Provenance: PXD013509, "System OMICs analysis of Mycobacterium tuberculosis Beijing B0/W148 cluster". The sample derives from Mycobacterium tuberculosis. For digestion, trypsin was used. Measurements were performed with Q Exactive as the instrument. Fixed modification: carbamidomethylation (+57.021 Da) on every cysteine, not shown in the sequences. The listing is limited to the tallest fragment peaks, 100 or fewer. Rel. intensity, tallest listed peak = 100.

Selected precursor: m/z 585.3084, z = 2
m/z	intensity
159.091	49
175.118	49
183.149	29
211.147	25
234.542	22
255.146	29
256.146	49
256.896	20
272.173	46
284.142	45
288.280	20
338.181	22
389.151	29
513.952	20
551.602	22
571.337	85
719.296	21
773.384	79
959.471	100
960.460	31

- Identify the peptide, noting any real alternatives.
  * LPWSDWLPR	0.99

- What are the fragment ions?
  175.118: y1 +R, 272.173: y2 +P, 571.337: y4 +WL, 773.384: y6 +SD, 959.471: y7 +W, 211.147: b2 +LP, 255.146: y2-NH3, 183.149: a2, 256.146: internal PW-CO, 284.142: internal PW, 159.091: imm. W

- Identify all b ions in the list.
  b2.

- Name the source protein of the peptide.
  Maltokinase (mak, Q7DAF6), residues 11 to 19.

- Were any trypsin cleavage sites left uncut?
  Count: 0.